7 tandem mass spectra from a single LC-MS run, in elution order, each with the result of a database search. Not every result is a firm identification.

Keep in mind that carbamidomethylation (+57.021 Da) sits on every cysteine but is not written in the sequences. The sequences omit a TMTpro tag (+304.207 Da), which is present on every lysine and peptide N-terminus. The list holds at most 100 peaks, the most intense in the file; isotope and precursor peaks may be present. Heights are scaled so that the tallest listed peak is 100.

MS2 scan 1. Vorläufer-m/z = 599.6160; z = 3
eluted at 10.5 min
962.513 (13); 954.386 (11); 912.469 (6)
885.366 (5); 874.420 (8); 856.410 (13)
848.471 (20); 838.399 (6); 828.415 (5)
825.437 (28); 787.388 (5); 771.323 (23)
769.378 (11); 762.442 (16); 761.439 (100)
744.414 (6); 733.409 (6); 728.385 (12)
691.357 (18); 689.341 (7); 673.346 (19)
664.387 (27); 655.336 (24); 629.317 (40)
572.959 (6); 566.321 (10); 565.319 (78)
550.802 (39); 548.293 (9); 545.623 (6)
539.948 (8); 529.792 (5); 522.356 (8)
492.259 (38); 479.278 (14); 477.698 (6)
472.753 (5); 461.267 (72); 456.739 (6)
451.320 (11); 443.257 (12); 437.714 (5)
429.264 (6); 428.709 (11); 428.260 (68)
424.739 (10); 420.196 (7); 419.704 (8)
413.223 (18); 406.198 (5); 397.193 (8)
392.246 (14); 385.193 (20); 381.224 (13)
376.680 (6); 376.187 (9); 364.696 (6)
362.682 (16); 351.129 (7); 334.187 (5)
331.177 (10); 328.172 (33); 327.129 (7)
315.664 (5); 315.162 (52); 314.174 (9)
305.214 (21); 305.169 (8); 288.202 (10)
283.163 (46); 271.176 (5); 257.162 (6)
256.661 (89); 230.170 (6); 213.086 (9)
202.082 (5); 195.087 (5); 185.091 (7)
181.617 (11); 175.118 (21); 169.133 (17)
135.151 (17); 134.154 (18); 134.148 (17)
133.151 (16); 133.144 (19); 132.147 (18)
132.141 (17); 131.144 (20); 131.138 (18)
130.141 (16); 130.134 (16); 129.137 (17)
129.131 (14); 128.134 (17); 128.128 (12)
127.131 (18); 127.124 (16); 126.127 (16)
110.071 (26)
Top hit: SS[Phospho]PDNSPVHGM[Oxidation]LR
Probability: 99%
Precursor mass error: +0.7 ppm | Share of listed intensity explained: 68% | Bond coverage: 9 of 12 | Neutral mass: 1795.826 Da | Stretches of unproven order: S2-D4, G10-M11
Fragment assignments:
imm H	110.071
tag reporter	126.127
tag reporter	127.124
tag reporter	127.131
tag reporter	128.128
tag reporter	128.134
tag reporter	129.131
tag reporter	129.137
tag reporter	130.134
tag reporter	130.141
tag reporter	131.138
tag reporter	131.144
tag reporter	132.141
tag reporter	132.147
tag reporter	133.144
tag reporter	133.151
tag reporter	134.148
tag reporter	134.154
tag reporter	135.151
y1	175.118
y2-NH3	271.176
y5-CH4SO 2+	283.163
y2	288.202
tag ion	305.214
y5 2+	315.162
y5 2+ M+1	315.664
int. PDN	327.129
int. PVH	334.187
y6 2+	364.696
y7-CH4SO 2+	381.224
b1	392.246
y7 2+	413.223
y8-CH4SO 2+	424.739
y4-CH4SO	428.260
y4-CH4SO M+1	429.264
y8 2+	456.739
b2-H3PO4	461.267
y4	492.259
y5-CH4SO	565.319
y5-CH4SO M+1	566.321
y5	629.317
y6-CH4SO	664.387
b4-H3PO4	673.346
y6	728.385
y7-CH4SO	761.439
y7-CH4SO M+1	762.442
b4	771.323
b5-H3PO4	787.388
y7	825.437
y8-CH4SO	848.471
b6-H3PO4	874.420
b5	885.366
y8	912.469
b6-H2O	954.386
y9-CH4SO	962.513

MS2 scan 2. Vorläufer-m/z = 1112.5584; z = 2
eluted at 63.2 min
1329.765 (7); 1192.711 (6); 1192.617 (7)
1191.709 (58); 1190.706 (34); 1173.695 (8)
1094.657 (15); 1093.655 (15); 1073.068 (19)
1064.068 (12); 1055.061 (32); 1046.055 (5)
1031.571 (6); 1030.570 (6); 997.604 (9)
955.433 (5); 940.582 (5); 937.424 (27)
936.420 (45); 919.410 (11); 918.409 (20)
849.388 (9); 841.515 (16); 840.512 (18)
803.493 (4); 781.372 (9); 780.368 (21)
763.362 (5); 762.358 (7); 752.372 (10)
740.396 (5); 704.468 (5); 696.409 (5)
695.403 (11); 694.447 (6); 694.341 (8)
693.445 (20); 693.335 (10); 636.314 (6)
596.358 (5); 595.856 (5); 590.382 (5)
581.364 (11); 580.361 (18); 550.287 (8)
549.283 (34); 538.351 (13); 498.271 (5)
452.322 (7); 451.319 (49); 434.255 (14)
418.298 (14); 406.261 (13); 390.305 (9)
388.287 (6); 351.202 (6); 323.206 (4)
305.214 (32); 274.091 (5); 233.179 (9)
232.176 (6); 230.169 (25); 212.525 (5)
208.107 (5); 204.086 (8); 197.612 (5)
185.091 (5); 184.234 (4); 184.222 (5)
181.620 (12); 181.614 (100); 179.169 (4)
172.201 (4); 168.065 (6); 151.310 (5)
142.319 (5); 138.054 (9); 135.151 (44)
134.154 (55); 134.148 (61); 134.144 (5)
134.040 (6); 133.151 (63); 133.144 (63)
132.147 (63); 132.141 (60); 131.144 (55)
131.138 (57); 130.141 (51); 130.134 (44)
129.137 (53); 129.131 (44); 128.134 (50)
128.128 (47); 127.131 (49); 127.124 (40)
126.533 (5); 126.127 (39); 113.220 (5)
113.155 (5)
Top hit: EDSGSSS[Phospho]PPGVFLEK
Probability: 75%
Alternatives: EDSGSS[Phospho]SPPGVFLEK (confidence 20%)
Too few site-determining ions to place the modification firmly.
Neutral mass: 2223.102 Da
Fragment assignments (top candidate):
tag reporter	126.127
tag reporter	127.124
tag reporter	127.131
tag reporter	128.128
tag reporter	128.134
tag reporter	129.131
tag reporter	129.137
tag reporter	130.134
tag reporter	130.141
tag reporter	131.138
tag reporter	131.144
tag reporter	132.141
tag reporter	132.147
tag reporter	133.144
tag reporter	133.151
tag reporter	134.144
tag reporter	134.148
tag reporter	134.154
tag reporter	135.151
tag ion	305.214
int. PPGV	351.202
a1	406.261
b1	434.255
y1	451.319
y1 M+1	452.322
int. PPGVF	498.271
b2	549.283
b2 M+1	550.287
y2	580.361
y2 M+1	581.364
y8 2+	595.856
y8 2+ M+1	596.358
b3	636.314
b4	693.335
y3	693.445
b4 M+1	694.341
y3 M+1	694.447
a5	752.372
b5-H2O	762.358
b5-H2O M+1	763.362
b5	780.368
b5 M+1	781.372
y4	840.512
y4 M+1	841.515
b6-H2O	849.388
b7-H3PO4	936.420
b7-H3PO4 M+1	937.424
y7	1093.655
y7 M+1	1094.657
y8	1190.706

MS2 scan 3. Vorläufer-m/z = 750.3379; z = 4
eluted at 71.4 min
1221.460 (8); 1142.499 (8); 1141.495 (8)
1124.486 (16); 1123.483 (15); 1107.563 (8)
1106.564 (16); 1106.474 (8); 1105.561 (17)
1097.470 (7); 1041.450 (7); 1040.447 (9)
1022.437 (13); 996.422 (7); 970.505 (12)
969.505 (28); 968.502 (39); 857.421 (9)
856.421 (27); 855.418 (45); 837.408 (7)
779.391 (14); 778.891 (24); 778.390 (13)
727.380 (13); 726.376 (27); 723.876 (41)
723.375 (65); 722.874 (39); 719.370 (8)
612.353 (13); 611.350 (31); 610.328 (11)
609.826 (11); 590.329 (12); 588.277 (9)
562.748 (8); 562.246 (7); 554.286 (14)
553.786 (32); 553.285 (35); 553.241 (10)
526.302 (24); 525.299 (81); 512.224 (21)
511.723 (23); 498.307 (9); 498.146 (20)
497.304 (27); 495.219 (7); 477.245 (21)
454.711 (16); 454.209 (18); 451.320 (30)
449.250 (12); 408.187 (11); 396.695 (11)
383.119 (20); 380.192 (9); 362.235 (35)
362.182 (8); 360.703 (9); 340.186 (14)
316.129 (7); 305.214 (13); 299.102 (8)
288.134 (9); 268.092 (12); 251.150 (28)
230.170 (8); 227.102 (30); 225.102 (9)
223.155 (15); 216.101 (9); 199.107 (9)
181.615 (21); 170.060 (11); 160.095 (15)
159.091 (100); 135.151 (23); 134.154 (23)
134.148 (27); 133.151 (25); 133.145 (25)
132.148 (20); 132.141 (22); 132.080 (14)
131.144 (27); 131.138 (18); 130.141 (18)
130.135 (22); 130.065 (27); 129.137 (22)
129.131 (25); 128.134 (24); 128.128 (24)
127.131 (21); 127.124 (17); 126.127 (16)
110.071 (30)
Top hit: GYTS[Phospho]DDDTWEPEIHLEDCK
Probability: 98%
Precursor mass error: -0.4 ppm | Share of listed intensity explained: 79% | Bond coverage: 10 of 18 | Neutral mass: 2997.322 Da | Stretches of unproven order: T3-E10, P11-E12
Fragment assignments:
imm H	110.071
tag reporter	126.127
tag reporter	127.124
tag reporter	127.131
tag reporter	128.128
tag reporter	128.134
tag reporter	129.131
tag reporter	129.137
tag reporter	130.135
tag reporter	130.141
tag reporter	131.138
tag reporter	131.144
tag reporter	132.141
tag reporter	132.148
tag reporter	133.145
tag reporter	133.151
tag reporter	134.148
tag reporter	134.154
tag reporter	135.151
imm W	159.091
imm W M+1	160.095
int. EP-CO	199.107
int. IH-CO	223.155
int. EP	227.102
int. IH	251.150
int. TW	288.134
tag ion	305.214
int. WE	316.129
int. PEI	340.186
int. EIH-H2O	362.182
b1	362.235
int. EIH	380.192
y1	451.320
int. PEIH	477.245
int. HLED	495.219
a2	497.304
a2 M+1	498.307
b2	525.299
b2 M+1	526.302
y6 2+	553.285
y6 2+ M+1	553.786
y6 2+ M+2	554.286
int. PEIHL	590.329
y7 2+	609.826
y7 2+ M+1	610.328
y2	611.350
y2 M+1	612.353
int. PEIHLE	719.370
y9 2+	722.874
y9 2+ M+1	723.375
y9 2+ M+2	723.876
y3	726.376
y3 M+1	727.380
y10-H2O 2+	778.390
y4-H2O	837.408
y4	855.418
y4 M+1	856.421
y4 M+2	857.421
y5	968.502
y5 M+1	969.505
y5 M+2	970.505
b7-H3PO4	1040.447
b7-H3PO4 M+1	1041.450
y6	1105.561
y6 M+1	1106.564
y6 M+2	1107.563
b8-H3PO4	1141.495
b8-H3PO4 M+1	1142.499
b8-H2O	1221.460

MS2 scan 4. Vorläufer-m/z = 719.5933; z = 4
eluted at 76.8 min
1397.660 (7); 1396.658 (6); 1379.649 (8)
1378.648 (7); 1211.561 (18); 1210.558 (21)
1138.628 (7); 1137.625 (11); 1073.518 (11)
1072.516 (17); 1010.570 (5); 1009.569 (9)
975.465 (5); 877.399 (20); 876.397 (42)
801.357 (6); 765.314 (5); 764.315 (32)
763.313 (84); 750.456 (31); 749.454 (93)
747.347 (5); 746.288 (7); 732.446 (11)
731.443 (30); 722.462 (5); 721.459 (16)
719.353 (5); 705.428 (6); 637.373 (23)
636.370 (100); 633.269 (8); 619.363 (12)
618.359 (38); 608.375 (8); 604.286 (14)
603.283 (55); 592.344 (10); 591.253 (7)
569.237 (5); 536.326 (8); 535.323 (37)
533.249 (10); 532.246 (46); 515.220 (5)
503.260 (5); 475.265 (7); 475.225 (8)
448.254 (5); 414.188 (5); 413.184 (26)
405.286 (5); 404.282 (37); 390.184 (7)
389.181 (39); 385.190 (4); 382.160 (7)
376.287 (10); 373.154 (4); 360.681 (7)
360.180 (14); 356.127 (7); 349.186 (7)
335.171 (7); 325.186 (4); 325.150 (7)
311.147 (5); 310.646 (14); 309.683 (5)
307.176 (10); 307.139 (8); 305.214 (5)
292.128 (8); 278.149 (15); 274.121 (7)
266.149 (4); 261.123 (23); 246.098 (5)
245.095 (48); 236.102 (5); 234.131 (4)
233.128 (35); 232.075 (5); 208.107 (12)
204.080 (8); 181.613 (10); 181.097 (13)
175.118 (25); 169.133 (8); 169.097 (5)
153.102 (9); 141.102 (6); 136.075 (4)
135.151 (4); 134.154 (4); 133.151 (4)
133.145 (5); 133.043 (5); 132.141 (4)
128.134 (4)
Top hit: VMTIPYQPM[Oxidation]PASS[Phospho]PVICAGGQDR
Probability: 80%
Alternatives: VMTIPYQPM[Oxidation]PAS[Phospho]SPVICAGGQDR (confidence 15%)
Too few site-determining ions to place the modification firmly.
Neutral mass: 2874.344 Da
Fragment assignments (top candidate):
tag reporter	128.134
tag reporter	132.141
imm C(cam)	133.043
tag reporter	133.145
tag reporter	133.151
tag reporter	134.154
tag reporter	135.151
imm Y	136.075
int. PA-CO	141.102
int. PA	169.097
y1	175.118
int. CA-CO	204.080
int. CA	232.075
int. PY-CO	233.128
int. PY-CO M+1	234.131
int. PM[Oxidation]	245.095
int. PM[Oxidation] M+1	246.098
int. PY	261.123
int. IC	274.121
int. YQ	292.128
tag ion	305.214
y7-H2O 2+	373.154
a1	376.287
y7 2+	382.160
int. PYQ	389.181
int. PYQ M+1	390.184
b1	404.282
b1 M+1	405.286
int. PM[Oxidation]PA	413.184
int. PM[Oxidation]PA M+1	414.188
y4	475.225
y5-NH3	515.220
y5	532.246
y5 M+1	533.249
b2	535.323
b2 M+1	536.326
y6	603.283
y6 M+1	604.286
a3	608.375
b3-H2O	618.359
b3-H2O M+1	619.363
int. PYQPM[Oxidation]	633.269
b3	636.370
b3 M+1	637.373
a4	721.459
a4 M+1	722.462
b4-H2O	731.443
b4-H2O M+1	732.446
y7-NH3	746.288
b4	749.454
b4 M+1	750.456
y7	763.313
y7 M+1	764.315
y7 M+2	765.314
y8	876.397
y8 M+1	877.399
y9	975.465
b6	1009.569
b6 M+1	1010.570
y10	1072.516
y10 M+1	1073.518
b7	1137.625
b7 M+1	1138.628
y14-H3PO4	1396.658
y14-H3PO4 M+1	1397.660

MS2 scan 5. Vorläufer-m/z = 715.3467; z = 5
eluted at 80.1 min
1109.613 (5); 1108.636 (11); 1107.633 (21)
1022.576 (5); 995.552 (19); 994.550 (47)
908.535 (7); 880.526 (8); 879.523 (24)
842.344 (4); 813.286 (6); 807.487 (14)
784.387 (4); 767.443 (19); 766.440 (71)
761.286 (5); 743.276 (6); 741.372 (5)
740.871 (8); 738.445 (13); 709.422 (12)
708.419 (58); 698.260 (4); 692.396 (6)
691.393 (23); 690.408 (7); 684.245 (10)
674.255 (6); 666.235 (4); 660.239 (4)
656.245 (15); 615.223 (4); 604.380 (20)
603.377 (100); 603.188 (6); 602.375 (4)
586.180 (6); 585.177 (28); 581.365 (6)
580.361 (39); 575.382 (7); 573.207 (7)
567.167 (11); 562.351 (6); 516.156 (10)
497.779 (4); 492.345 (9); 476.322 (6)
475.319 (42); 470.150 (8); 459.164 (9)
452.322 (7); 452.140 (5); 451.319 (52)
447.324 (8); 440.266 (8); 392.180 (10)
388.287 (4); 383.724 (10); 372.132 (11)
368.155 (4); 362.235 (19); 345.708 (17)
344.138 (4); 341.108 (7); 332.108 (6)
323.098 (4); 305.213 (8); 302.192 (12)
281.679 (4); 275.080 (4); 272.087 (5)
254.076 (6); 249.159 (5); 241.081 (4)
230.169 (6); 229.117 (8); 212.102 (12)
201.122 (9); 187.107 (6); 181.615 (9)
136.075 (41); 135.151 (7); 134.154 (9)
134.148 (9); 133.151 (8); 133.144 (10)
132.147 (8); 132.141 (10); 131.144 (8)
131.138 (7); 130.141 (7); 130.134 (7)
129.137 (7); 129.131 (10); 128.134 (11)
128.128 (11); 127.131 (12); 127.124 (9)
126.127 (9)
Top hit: GIQYIDLSS[Phospho]DSEDVVSPNCSNTVQEK
Probability: 45%
Alternatives: GIQYIDLSSDS[Phospho]EDVVSPNCSNTVQEK (confidence 30%); GIQYIDLSSDSEDVVS[Phospho]PNCSNTVQEK (confidence 20%)
Too few site-determining ions to place the modification firmly.
Neutral mass: 3571.697 Da
Fragment assignments (top candidate):
tag reporter	126.127
tag reporter	127.124
tag reporter	127.131
tag reporter	128.128
tag reporter	128.134
tag reporter	129.131
tag reporter	129.137
tag reporter	130.134
tag reporter	130.141
tag reporter	131.138
tag reporter	131.144
tag reporter	132.141
tag reporter	132.147
tag reporter	133.144
tag reporter	133.151
tag reporter	134.148
tag reporter	134.154
tag reporter	135.151
imm Y	136.075
int. VS	187.107
int. LS	201.122
int. PN	212.102
int. ID	229.117
int. NC	275.080
y2-H2O 2+	281.679
tag ion	305.213
int. DSE	332.108
y3-H2O 2+	345.708
b1	362.235
int. PNC	372.132
int. YID	392.180
a2	447.324
y1	451.319
y1 M+1	452.322
int. SPNC	459.164
b2	475.319
b2 M+1	476.322
y2-H2O	562.351
int. PNCSN	573.207
a3	575.382
y2	580.361
y2 M+1	581.365
b3	603.377
b3 M+1	604.380
int. PNCSNT	674.255
y3-H2O	690.408
y3-NH3	691.393
y3-NH3 M+1	692.396
y3	708.419
y3 M+1	709.422
a4	738.445
y10 2+	740.871
y10 2+ M+1	741.372
b4	766.440
b4 M+1	767.443
y11 2+	784.387
y4	807.487
b5	879.523
b5 M+1	880.526
y5	908.535
b6	994.550
b6 M+1	995.552
y6	1022.576
b7	1107.633
b7 M+1	1108.636
y7	1109.613

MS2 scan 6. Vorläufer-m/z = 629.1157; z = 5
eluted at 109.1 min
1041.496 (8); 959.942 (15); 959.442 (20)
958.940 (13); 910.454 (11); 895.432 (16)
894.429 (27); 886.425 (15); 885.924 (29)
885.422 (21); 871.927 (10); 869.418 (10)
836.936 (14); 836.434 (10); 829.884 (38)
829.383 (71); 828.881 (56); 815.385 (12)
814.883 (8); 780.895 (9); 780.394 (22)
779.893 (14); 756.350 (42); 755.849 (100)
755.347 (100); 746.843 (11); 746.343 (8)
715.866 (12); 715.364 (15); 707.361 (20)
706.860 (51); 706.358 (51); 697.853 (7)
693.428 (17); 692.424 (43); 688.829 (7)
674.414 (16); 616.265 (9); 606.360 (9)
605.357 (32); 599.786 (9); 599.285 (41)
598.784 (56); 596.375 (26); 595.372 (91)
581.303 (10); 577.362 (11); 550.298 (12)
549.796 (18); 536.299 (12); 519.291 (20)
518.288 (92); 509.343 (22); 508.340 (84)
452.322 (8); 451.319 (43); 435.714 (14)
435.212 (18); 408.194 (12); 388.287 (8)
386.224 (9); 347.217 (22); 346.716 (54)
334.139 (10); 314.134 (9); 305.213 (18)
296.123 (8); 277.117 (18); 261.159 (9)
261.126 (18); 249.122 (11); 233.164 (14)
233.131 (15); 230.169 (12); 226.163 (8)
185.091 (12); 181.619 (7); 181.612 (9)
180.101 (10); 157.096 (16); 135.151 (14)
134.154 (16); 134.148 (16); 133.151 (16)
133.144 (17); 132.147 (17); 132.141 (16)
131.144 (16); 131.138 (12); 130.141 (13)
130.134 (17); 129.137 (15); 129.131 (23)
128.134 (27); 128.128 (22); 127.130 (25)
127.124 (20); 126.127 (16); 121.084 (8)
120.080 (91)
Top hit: SGS[Phospho]PRPTEPTDFLM[Oxidation]LFEGSPSGK
Probability: 99%
Precursor mass error: +1.1 ppm | Share of listed intensity explained: 90% | Bond coverage: 11 of 22 | Neutral mass: 3140.542 Da | Stretches of unproven order: S1-S3, P4-R5, P6-E8, P9-D11, L15-S19
Fragment assignments:
imm F	120.080
imm F M+1	121.084
tag reporter	126.127
tag reporter	127.124
tag reporter	127.130
tag reporter	128.128
tag reporter	128.134
tag reporter	129.131
tag reporter	129.137
tag reporter	130.134
tag reporter	130.141
tag reporter	131.138
tag reporter	131.144
tag reporter	132.141
tag reporter	132.147
tag reporter	133.144
tag reporter	133.151
tag reporter	134.148
tag reporter	134.154
tag reporter	135.151
int. SP-CO	157.096
int. SP	185.091
y1 2+	226.163
int. LM[Oxidation]-CO	233.131
int. FL-CO	233.164
int. FE-CO	249.122
int. LM[Oxidation]	261.126
int. FL	261.159
int. FE	277.117
int. PTD-H2O	296.123
tag ion	305.213
int. PTD	314.134
int. FEG	334.139
y4 2+	346.716
y4 2+ M+1	347.217
b5-H3PO4 2+	386.224
int. FLM[Oxidation]	408.194
b5 2+	435.212
b5 2+ M+1	435.714
y1	451.319
y1 M+1	452.322
y2	508.340
y2 M+1	509.343
b3-H3PO4	518.288
b3-H3PO4 M+1	519.291
b8-H3PO4 2+	549.796
b8-H3PO4 2+ M+1	550.298
y3-H2O	577.362
int. PRPTE	581.303
y3	595.372
y3 M+1	596.375
b8 2+	598.784
b8 2+ M+1	599.285
b8 2+ M+2	599.786
b3	616.265
y4-H2O	674.414
b10-H2O 2+	688.829
y4	692.424
y4 M+1	693.428
b11-H3PO4 2+	706.358
b11-H3PO4 2+ M+1	706.860
b11-H3PO4 2+ M+2	707.361
b11-H2O 2+	746.343
b11-H2O 2+ M+1	746.843
b11 2+	755.347
b11 2+ M+1	755.849
b11 2+ M+2	756.350
b12-H3PO4 2+	779.893
b12-H3PO4 2+ M+1	780.394
b12-H3PO4 2+ M+2	780.895
b12 2+	828.881
b12 2+ M+1	829.383
b12 2+ M+2	829.884
b13-H3PO4 2+	836.434
b13-H3PO4 2+ M+1	836.936
b5	869.418
b13 2+	885.422
b13 2+ M+1	885.924
b13 2+ M+2	886.425
b14 2+	958.940
b14 2+ M+1	959.442
b14 2+ M+2	959.942

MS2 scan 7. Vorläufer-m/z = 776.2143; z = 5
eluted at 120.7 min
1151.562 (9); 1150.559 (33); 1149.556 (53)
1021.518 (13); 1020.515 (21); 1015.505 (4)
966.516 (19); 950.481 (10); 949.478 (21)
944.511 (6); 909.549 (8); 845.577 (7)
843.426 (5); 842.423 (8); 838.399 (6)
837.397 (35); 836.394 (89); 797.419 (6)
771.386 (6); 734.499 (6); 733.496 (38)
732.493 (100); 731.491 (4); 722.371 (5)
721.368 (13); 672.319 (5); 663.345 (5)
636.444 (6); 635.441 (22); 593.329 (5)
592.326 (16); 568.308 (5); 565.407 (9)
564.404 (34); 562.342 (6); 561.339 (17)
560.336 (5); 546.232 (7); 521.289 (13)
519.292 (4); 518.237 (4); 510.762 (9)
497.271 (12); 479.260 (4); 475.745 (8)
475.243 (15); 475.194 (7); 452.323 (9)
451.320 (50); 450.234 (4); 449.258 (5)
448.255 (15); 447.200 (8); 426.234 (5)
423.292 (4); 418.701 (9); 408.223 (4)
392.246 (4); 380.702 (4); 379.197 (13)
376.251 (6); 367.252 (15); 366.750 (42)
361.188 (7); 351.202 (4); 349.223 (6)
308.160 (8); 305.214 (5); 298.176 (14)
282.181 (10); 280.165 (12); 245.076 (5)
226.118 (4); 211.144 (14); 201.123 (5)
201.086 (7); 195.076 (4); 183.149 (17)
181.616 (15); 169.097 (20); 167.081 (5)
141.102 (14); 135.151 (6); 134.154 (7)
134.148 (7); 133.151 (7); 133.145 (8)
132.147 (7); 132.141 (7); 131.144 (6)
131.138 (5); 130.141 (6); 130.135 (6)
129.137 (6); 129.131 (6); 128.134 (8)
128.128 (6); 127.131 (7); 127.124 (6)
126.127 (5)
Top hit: SEAEDLAEPLSSTEGVAPLSQAPS[Phospho]PLAIPAIK
Probability: 60%
Alternatives: SEAEDLAEPLSS[Phospho]TEGVAPLSQAPSPLAIPAIK (confidence 10%); SEAEDLAEPLS[Phospho]STEGVAPLSQAPSPLAIPAIK (confidence 10%); SEAEDLAEPLSSTEGVAPLS[Phospho]QAPSPLAIPAIK (confidence 5%); something else (confidence 15%)
Too few site-determining ions to place the modification firmly.
Neutral mass: 3876.035 Da
Fragment assignments (top candidate):
tag reporter	126.127
tag reporter	127.124
tag reporter	127.131
tag reporter	128.128
tag reporter	128.134
tag reporter	129.131
tag reporter	129.137
tag reporter	130.135
tag reporter	130.141
tag reporter	131.138
tag reporter	131.144
tag reporter	132.141
tag reporter	132.147
tag reporter	133.145
tag reporter	133.151
tag reporter	134.148
tag reporter	134.154
tag reporter	135.151
int. AP-CO	141.102
int. AP	169.097
int. PL-CO	183.149
int. EA	201.086
int. LS	201.123
int. PL	211.144
int. ED	245.076
int. PLS-H2O	280.165
int. APL	282.181
int. PLS	298.176
tag ion	305.214
y4 2+	366.750
y4 2+ M+1	367.252
b1	392.246
y5 2+	423.292
int. PLSQ	426.234
y1	451.320
y1 M+1	452.323
int. PS[Phospho]PL	475.194
int. PLSQA	497.271
b2	521.289
int. PS[Phospho]PLA	546.232
y2	564.404
y2 M+1	565.407
b3	592.326
b3 M+1	593.329
y3	635.441
y3 M+1	636.444
b4	721.368
b4 M+1	722.371
y4	732.493
y4 M+1	733.496
y4 M+2	734.499
b5	836.394
b5 M+1	837.397
b5 M+2	838.399
y5	845.577
b6	949.478
b6 M+1	950.481
b7	1020.515
b7 M+1	1021.518
b8	1149.556
b8 M+1	1150.559
b8 M+2	1151.562

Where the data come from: Sample: Homo sapiens. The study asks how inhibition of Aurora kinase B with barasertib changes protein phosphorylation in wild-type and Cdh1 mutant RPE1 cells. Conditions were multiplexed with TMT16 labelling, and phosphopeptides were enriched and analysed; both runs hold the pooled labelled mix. The sample: strain: RPE1; material: cells; tmt mix: wild type and Cdh1 mutant, barasertib and untreated. Protease for the digest: trypsin. Data were collected with HCD fragmentation on Orbitrap Eclipse.